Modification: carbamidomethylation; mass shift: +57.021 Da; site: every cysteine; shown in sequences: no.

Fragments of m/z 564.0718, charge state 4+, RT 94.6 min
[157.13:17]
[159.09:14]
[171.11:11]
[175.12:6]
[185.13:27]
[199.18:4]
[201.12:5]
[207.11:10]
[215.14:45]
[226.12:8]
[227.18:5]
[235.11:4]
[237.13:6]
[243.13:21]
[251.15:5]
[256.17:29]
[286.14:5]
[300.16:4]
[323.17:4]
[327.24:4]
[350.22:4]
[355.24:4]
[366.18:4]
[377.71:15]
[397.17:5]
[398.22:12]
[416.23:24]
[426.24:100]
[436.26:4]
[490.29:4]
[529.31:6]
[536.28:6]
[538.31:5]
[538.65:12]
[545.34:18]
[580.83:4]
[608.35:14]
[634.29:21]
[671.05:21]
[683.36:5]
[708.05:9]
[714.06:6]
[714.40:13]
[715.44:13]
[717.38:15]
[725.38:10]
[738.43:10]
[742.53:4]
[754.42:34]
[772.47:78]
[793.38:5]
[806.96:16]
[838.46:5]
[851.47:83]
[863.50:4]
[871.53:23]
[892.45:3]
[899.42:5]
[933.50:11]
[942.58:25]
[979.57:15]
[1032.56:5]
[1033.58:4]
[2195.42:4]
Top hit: IEGLDIHFIHVKPPQLPSGR (99%)
Mods: none
Elemental formula: C104H165N29O27
Matched intensity: 55%
Bond coverage: 13 of 19
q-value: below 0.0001
Precursor neutral mass: 2252.258 Da
Assignments: y8^2+ = 426.24, y8 = 851.47, a2 = 215.14, y7 = 754.42, y4 = 416.23, y18^3+ = 671.05, b2 = 243.13, y14^2+ = 806.96, y9 = 979.57, y7^2+ = 377.71, y11^2+ = 608.35, y19^3+ M+1 = 714.40, y4-H2O = 398.22, int(GL) = 171.11, y13^2+ = 738.43, int(PQ) = 226.12, int(HV) = 237.13, y1 = 175.12, y5 = 529.31, y19^3+ = 714.06, int(GLD) = 286.14, int(IH) = 251.15, y14^3+ = 538.31, int(PPQL) = 436.26, y9^2+ = 490.29, int(PPQ) = 323.17, int(DIH) = 366.18, int(IHV) = 350.22, y15^2+ = 863.50, b3 = 300.16

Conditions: The sample analysed here came from Mus musculus. Experimental condition: strain: RENCA; tumor type: renal cancer; extract: membrane-enriched fraction. Protein cleavage by trypsin. Acquisition: HCD on Q Exactive.